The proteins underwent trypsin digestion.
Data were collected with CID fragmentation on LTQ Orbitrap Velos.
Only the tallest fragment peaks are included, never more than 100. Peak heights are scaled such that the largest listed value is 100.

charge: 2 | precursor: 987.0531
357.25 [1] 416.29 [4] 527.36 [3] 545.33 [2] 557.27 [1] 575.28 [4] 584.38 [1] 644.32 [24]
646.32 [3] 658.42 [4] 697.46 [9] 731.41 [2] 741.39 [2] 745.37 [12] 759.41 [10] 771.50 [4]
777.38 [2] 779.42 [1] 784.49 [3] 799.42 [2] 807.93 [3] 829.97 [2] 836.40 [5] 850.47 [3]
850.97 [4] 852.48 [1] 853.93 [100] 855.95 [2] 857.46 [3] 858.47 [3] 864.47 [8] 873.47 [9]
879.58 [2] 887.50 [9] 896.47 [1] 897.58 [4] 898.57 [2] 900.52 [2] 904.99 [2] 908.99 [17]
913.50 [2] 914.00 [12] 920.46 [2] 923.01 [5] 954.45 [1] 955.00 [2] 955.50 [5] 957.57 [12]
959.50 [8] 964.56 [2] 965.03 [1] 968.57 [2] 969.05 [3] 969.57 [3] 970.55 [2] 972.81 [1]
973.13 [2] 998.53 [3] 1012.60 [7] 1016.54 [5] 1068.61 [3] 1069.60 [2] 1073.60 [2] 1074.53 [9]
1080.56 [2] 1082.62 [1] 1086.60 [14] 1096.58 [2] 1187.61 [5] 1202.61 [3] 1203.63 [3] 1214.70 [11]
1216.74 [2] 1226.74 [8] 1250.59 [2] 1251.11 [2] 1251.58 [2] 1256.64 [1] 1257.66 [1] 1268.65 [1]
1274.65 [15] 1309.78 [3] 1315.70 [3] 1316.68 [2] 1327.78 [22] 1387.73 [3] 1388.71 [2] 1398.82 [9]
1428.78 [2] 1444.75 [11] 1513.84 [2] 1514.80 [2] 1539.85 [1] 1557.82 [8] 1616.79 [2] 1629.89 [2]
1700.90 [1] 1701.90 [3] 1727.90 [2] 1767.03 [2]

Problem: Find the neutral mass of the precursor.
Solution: Take the m/z, subtract 1.00728, multiply what remains by 2, and you get 1972.092 Da.

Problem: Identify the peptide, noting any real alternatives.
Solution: KVTMDALKEGEILEGIVK
Match confidence: 99%
Next best: n/a

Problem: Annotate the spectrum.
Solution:
y4 416.29
y5 545.33
y6 658.42
y7 771.50
y9 957.57
y10 1086.60
y11 1214.70
y12 1327.78
y13 1398.82
y14 1513.84
y16(2+) 873.47
y17(2+) 923.01
b5 575.28
b6 646.32
b7 759.41
b8 887.50
b9 1016.54
b11 1202.61
b12 1315.70
b13 1428.78
b14 1557.82
b14(2+) 779.42
b15(2+) 807.93
b16 1727.90
b16(2+) 864.47
b17(2+) 914.00
y10-H2O 1068.61
y10-NH3 1069.60
y12-H2O 1309.78
b5-H2O 557.27
b7-H2O 741.39
b9-H2O 998.53
b15-NH3(2+) 799.42
b16-NH3(2+) 855.95
b17-H2O(2+) 904.99
a7 731.41

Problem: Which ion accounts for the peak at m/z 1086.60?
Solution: What appears at m/z 1086.60 is y10, namely the last 10 residues (EGEILEGIVK), charge 1+.

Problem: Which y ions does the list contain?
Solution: y4, y5, y6, y7, y9, y10, y11, y12, y13, y14, y16 and y17.